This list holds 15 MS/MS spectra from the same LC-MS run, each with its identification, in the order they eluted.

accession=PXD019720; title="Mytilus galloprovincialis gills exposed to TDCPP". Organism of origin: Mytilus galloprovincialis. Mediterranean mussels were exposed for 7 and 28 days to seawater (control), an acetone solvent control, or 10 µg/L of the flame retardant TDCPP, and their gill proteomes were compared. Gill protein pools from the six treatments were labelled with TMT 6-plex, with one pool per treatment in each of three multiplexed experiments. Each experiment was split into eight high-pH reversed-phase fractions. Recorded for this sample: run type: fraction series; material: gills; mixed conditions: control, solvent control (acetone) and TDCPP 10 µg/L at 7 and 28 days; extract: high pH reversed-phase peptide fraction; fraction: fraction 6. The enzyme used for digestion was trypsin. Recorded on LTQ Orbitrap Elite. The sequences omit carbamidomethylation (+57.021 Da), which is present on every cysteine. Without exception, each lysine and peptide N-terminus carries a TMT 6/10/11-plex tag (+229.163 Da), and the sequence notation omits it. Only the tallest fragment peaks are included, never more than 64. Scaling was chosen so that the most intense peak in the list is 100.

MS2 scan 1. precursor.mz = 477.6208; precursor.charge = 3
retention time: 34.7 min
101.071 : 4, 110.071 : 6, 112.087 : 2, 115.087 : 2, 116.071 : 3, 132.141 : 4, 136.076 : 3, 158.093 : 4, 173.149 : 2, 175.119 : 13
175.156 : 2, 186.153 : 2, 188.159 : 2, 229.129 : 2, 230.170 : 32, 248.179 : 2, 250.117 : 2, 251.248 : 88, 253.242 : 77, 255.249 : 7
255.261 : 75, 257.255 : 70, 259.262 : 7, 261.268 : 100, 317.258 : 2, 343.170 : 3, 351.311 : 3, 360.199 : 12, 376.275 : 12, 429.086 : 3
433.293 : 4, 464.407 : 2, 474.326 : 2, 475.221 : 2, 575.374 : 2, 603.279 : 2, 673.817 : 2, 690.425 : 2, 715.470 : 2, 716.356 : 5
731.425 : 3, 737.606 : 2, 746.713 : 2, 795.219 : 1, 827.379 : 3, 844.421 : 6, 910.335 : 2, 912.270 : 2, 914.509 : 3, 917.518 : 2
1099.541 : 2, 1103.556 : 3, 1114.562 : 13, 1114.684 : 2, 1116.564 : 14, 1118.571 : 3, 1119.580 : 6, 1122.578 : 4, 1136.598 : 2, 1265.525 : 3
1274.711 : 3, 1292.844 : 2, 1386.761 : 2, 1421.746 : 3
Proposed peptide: KQLQDNAR, 90%
What each peak is:
175.12	y1
360.20	y3
475.22	y4
603.28	y5
716.36	y6
844.42	y7
715.47	b2
158.09	y1-NH3
229.13	y2-NH3
343.17	y3-NH3
827.38	y7-NH3
101.07	imm. Q
112.09	imm. R-NH3
230.17	intact tag

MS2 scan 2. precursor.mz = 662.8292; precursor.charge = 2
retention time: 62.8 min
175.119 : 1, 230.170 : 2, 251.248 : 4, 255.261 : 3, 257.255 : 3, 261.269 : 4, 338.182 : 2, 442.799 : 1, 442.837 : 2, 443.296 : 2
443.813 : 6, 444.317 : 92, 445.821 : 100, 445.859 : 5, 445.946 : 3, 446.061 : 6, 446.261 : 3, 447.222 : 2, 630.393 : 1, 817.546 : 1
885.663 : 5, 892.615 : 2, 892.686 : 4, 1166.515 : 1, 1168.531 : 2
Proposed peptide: GCPNSLEYR, 90%
What each peak is:
175.12	y1
338.18	y2
447.22	b2
230.17	intact tag

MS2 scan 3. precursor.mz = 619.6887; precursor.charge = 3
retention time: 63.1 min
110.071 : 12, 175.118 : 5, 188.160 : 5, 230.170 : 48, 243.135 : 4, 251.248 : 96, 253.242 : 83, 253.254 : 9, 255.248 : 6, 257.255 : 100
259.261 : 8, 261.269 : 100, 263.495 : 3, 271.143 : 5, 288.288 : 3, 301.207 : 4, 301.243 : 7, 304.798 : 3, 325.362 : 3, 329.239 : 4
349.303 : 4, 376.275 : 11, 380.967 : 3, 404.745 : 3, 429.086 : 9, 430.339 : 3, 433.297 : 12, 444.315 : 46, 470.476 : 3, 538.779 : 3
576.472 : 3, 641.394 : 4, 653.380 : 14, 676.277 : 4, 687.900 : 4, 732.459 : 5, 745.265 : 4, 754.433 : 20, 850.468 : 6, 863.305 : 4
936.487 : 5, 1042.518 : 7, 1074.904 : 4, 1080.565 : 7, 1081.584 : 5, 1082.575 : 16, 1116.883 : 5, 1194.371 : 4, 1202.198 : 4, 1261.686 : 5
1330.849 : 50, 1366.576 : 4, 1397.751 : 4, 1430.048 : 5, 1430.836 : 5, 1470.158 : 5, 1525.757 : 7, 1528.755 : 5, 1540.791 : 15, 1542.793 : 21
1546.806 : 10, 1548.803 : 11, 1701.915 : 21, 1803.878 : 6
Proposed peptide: VKECQTGYGK, 90%
What each peak is:
376.28	y1
433.30	y2
653.38	y4
754.43	y5
1042.52	y7
329.24	b1
1261.69	b7
301.24	a1
230.17	intact tag

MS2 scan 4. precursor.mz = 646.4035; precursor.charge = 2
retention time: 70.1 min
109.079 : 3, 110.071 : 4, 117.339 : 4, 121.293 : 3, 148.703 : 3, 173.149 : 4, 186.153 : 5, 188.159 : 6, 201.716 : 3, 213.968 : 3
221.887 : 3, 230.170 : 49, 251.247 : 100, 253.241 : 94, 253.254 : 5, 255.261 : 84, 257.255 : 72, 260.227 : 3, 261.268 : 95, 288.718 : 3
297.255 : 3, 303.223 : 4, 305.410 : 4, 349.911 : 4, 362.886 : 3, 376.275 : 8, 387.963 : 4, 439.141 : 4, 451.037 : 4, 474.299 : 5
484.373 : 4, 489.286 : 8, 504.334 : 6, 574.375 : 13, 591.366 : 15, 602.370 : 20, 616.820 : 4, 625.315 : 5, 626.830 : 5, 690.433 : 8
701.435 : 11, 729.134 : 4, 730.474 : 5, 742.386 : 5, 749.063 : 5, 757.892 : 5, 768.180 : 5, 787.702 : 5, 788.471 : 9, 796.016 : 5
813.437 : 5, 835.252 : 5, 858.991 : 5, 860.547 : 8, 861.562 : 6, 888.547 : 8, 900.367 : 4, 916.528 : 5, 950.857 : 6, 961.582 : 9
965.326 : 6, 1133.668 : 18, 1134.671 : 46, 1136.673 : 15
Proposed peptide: TTGIVSQK, 90%
What each peak is:
376.28	y1
504.33	y2
591.37	y3
690.43	y4
860.55	y6
961.58	y7
489.29	b3
602.37	b4
701.44	b5
788.47	b6
916.53	b7
303.22	a1
574.38	a4
230.17	intact tag

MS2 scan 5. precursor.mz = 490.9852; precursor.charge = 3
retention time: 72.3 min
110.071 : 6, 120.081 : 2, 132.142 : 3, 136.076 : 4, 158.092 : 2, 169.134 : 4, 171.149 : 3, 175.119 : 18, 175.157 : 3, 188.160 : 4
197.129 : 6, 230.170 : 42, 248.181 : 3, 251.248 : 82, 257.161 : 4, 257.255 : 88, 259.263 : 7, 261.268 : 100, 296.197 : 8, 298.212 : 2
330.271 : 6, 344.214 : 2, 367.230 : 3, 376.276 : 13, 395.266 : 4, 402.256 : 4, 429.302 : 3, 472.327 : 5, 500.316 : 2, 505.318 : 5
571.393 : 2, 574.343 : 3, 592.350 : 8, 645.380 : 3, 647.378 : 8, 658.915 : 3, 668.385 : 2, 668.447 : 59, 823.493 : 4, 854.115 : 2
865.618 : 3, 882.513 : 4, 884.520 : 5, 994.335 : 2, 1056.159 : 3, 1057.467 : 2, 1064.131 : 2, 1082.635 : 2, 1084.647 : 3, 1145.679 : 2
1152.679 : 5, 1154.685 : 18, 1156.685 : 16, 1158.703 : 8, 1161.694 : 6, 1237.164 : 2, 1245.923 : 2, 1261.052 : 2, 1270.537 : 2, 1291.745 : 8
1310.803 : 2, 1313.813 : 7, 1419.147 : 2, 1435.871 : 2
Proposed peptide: KTDPVVVVR, 99%
What each peak is:
175.12	y1
472.33	y4
571.39	y5
668.45	y6
884.52	y8
402.26	b3^2+
500.32	b5^2+
158.09	y1-NH3
257.16	y2-NH3
230.17	intact tag

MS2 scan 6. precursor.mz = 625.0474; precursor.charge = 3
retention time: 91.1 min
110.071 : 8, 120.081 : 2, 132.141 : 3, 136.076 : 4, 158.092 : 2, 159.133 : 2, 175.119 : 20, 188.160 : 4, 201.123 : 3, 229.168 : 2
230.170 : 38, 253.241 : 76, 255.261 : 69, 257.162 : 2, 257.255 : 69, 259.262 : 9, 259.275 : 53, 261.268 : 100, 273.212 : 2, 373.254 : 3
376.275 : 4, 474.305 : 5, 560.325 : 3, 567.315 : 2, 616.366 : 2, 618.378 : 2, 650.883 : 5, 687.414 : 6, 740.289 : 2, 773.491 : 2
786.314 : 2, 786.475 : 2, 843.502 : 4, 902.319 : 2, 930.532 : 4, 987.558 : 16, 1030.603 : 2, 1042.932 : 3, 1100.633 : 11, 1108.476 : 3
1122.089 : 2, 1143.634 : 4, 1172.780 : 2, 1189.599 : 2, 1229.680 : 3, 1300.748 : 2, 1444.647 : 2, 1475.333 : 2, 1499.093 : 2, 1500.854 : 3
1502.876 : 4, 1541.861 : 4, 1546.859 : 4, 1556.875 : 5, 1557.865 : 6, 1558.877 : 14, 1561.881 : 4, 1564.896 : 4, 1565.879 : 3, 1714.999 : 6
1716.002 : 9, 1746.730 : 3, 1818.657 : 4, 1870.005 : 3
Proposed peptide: GKEIGSGVNVTVVR, 90%
What each peak is:
175.12	y1
373.25	y3
474.31	y4
687.41	y6
786.48	y7
843.50	y8
930.53	y9
987.56	y10
1100.63	y11
1229.68	y12
773.49	b3
1300.75	b9
650.88	b9^2+
1500.85	b11
158.09	y1-NH3
257.16	y2-NH3
230.17	intact tag

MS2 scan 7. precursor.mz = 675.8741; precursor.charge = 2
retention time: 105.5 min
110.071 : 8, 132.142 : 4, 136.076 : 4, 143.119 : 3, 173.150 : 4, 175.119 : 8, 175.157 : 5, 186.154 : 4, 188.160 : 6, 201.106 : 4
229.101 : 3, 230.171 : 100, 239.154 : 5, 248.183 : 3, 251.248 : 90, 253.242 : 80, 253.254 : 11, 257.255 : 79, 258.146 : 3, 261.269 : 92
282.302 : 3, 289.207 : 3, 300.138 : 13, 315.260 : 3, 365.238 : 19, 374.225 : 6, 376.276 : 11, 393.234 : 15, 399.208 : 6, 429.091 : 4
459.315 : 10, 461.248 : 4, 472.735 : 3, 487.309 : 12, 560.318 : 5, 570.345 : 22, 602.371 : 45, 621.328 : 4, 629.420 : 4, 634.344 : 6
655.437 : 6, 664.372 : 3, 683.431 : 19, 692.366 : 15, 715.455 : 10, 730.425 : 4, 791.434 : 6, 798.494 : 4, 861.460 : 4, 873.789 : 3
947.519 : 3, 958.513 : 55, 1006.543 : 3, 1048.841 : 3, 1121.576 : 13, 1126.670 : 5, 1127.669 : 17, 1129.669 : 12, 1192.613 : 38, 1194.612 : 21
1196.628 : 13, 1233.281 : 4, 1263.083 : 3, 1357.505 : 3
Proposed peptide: YPMAVVGTAGR, 90%
What each peak is:
175.12	y1
461.25	y5
560.32	y6
730.43	y8
861.46	y9
958.51	y10
393.23	b1
621.33	b3
692.37	b4
791.43	b5
947.52	b7
365.24	a1
664.37	a4
136.08	imm. Y
230.17	intact tag

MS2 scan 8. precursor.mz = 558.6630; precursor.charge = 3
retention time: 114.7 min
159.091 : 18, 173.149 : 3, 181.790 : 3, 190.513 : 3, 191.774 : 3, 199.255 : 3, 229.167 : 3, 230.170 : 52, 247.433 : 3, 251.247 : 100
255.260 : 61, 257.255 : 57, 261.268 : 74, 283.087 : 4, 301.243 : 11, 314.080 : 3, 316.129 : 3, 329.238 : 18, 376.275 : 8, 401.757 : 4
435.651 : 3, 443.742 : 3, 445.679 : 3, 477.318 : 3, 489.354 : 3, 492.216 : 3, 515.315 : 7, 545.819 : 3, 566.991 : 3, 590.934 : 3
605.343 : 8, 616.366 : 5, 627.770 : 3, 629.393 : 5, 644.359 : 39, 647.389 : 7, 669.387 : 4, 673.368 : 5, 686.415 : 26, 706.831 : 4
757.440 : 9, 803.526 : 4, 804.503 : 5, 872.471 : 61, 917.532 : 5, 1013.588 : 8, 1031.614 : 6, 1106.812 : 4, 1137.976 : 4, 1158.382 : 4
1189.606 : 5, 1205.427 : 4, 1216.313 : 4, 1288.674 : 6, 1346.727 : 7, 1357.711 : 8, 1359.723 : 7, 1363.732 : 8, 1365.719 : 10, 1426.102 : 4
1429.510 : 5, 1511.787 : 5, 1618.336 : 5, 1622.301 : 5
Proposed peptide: VWELDVGNRK, 99%
What each peak is:
376.28	y1
401.76	y5^2+
917.53	y6
673.37	y9^2+
329.24	b1
515.32	b2
644.36	b3
757.44	b4
872.47	b5
629.39	y3-NH3
686.42	y4-NH3
1013.59	y7-NH3
301.24	a1
616.37	a3
159.09	imm. W
230.17	intact tag

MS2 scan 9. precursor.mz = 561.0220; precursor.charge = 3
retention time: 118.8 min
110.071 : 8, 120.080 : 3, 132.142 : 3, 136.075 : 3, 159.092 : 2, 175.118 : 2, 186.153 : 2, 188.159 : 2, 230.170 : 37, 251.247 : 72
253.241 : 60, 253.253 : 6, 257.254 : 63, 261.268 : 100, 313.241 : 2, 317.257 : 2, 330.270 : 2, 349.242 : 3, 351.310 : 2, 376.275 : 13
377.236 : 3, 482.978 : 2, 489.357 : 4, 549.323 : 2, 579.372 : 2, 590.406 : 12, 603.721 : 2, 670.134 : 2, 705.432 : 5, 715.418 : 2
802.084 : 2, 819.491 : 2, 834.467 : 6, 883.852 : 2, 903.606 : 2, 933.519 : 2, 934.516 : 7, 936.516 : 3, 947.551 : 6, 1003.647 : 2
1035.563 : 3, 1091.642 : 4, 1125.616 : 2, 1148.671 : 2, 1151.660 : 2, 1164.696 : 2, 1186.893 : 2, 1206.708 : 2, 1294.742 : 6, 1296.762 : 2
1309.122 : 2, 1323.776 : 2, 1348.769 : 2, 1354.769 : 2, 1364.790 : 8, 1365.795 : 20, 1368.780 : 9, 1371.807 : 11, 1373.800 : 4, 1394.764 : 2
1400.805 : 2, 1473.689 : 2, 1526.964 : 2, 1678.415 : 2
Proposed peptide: FKLEDTLK, 90%
What each peak is:
376.28	y1
489.36	y2
590.41	y3
705.43	y4
834.47	y5
947.55	y6
377.24	b1
1091.64	b5
349.24	a1
120.08	imm. F
230.17	intact tag

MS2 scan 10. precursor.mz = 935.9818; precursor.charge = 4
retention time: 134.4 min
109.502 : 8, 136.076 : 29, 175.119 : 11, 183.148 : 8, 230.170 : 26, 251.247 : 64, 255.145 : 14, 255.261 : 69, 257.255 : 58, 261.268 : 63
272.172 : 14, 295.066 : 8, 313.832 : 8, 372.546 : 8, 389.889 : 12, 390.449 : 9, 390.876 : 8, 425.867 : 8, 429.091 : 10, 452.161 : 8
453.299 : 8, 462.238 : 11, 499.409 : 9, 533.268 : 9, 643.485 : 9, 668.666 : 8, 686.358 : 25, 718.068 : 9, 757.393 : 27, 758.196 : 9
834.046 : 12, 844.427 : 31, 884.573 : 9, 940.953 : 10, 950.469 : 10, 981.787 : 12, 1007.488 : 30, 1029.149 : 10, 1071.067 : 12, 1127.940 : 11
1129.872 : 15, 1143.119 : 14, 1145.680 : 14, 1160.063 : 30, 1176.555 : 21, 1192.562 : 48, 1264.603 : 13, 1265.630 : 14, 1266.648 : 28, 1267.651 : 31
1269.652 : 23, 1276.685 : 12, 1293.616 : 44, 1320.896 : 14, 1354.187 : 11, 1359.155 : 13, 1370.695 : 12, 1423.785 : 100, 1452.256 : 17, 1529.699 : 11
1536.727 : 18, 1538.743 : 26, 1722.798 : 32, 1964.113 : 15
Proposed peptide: KVGSISDYDPINDRWGSVTGQYSAGTQQPR, 90%
What each peak is:
175.12	y1
272.17	y2
686.36	y6
757.39	y7
844.43	y8
1007.49	y9
1192.56	y11
1293.62	y12
1536.73	y15
1722.80	y16
1145.68	b7
1423.79	b9
255.15	y2-NH3
1266.65	b19-NH3^2+
136.08	imm. Y
230.17	intact tag

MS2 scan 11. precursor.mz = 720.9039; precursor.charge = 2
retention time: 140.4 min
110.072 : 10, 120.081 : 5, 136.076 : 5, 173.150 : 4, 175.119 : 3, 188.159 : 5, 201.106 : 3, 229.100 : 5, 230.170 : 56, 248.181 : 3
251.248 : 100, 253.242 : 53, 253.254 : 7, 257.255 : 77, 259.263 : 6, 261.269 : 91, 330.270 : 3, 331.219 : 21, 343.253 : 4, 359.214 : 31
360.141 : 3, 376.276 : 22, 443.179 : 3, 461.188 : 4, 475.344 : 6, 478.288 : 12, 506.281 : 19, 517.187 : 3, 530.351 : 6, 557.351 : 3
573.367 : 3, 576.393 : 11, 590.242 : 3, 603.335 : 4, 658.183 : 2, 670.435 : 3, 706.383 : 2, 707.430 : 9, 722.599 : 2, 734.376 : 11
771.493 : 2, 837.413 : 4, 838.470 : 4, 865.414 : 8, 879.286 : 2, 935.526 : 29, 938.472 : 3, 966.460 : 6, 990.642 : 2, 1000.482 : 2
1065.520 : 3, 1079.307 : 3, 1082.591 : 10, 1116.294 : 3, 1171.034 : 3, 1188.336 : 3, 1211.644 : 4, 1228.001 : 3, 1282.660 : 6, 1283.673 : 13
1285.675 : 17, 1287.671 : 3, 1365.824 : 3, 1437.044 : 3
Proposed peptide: EFPMMTVK, 99%
What each peak is:
376.28	y1
475.34	y2
576.39	y3
707.43	y4
838.47	y5
935.53	y6
1082.59	y7
359.21	b1
506.28	b2
603.34	b3
734.38	b4
865.41	b5
966.46	b6
1065.52	b7
331.22	a1
478.29	a2
706.38	a4
938.47	a6
360.14	internal PMM
461.19	internal PMMT
120.08	imm. F
230.17	intact tag

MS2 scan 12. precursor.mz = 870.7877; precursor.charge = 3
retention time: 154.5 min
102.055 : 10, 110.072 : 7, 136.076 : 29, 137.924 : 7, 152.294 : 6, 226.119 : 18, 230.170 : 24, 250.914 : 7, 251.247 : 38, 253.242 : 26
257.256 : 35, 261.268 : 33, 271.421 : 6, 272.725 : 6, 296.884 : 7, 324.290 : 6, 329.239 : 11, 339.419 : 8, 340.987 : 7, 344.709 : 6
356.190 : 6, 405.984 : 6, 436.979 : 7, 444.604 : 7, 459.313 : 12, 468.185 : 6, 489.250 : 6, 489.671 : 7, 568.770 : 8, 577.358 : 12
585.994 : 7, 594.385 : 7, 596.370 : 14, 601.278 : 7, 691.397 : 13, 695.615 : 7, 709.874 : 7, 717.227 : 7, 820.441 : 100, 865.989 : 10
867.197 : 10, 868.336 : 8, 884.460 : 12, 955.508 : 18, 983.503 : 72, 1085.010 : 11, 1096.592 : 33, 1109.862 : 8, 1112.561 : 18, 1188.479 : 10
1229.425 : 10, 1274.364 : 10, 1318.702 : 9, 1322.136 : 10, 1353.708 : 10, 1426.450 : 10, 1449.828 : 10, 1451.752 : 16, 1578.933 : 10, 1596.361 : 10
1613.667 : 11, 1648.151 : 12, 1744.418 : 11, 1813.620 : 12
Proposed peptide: VTFNEYLPQLVEQCHM[+15.9949]K, 90%
What each peak is:
329.24	b1
577.36	b3
691.40	b4
820.44	b5
983.50	b6
1096.59	b7
459.31	y2-CH4SO
596.37	y3-CH4SO
884.46	y5-CH4SO
1353.71	y9-CH4SO
955.51	a6
102.06	imm. E
110.07	imm. H
136.08	imm. Y
230.17	intact tag

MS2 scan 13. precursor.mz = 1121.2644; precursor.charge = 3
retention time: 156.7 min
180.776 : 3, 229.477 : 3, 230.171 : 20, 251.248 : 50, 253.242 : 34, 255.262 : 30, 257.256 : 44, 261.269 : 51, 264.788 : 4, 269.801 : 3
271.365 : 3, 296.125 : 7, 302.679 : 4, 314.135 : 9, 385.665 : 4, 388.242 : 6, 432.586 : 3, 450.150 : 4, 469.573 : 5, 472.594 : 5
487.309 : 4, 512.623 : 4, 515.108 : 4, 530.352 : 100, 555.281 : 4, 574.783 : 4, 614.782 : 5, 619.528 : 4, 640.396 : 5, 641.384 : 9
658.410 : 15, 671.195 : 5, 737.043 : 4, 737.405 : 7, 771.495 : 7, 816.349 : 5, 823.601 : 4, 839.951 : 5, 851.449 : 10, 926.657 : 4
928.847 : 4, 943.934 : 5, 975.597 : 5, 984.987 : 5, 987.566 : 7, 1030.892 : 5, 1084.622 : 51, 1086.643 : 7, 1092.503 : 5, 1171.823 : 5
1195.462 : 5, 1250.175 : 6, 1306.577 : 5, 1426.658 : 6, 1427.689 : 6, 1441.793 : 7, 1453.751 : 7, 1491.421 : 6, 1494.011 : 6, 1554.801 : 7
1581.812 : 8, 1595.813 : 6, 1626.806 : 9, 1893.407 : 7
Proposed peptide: GTVSYNKEDETVTFTFPSEIQPGK, 90%
What each peak is:
530.35	y3
658.41	y4
771.50	y5
987.57	y7
1084.62	y8
388.24	b2
487.31	b3
737.41	b5
851.45	b6
1581.81	b10
640.40	y4-H2O
641.38	y4-NH3
296.13	internal PSE-H2O
314.14	internal PSE
555.28	internal PSEIQ
230.17	intact tag

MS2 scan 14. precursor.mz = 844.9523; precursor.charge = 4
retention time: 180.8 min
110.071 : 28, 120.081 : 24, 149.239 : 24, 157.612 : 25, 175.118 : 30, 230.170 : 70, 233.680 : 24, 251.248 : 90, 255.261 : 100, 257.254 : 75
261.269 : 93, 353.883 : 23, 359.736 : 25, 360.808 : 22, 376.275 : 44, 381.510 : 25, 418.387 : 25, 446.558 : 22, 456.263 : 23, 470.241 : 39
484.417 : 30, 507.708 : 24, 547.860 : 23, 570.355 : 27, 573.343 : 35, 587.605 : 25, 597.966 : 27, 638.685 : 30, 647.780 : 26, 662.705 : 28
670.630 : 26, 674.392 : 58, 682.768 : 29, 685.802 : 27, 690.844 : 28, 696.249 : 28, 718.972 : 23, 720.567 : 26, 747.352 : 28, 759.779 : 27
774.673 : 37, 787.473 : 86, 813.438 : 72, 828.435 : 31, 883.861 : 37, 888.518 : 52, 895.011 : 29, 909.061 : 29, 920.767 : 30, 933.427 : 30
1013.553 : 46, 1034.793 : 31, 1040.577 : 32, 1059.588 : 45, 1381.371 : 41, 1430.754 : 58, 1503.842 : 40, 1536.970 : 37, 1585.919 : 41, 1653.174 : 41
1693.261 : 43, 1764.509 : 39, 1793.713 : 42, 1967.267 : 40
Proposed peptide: TELTLTSTITESNLDVPFTASLHQGDK, 90%
What each peak is:
376.28	y1
813.44	y5
1013.55	y7
573.34	b3
674.39	b4
787.47	b5
888.52	b6
110.07	imm. H
120.08	imm. F
230.17	intact tag

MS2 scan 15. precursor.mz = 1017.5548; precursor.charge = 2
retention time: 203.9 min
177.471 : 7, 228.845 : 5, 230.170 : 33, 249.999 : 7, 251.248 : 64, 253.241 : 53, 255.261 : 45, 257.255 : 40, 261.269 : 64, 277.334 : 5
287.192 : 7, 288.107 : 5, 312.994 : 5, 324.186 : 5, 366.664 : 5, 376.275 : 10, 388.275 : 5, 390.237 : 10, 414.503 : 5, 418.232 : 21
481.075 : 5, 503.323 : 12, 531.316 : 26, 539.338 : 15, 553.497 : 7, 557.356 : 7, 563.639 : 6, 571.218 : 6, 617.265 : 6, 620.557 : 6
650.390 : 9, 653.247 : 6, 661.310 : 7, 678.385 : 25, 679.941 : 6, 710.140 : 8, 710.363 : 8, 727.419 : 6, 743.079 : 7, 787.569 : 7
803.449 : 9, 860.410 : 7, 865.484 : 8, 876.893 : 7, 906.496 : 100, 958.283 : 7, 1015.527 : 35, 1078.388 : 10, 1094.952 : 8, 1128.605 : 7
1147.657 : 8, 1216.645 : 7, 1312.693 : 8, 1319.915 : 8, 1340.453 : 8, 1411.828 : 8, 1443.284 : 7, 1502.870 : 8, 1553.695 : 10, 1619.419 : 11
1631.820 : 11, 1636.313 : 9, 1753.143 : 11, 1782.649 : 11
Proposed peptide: GMLFLDIPDTYYK, 99%
What each peak is:
376.28	y1
539.34	y2
803.45	y4
1015.53	y6
1128.61	y7
287.19	b1
418.23	b2
531.32	b3
678.39	b4
906.50	b6
390.24	a2
503.32	a3
650.39	a4
230.17	intact tag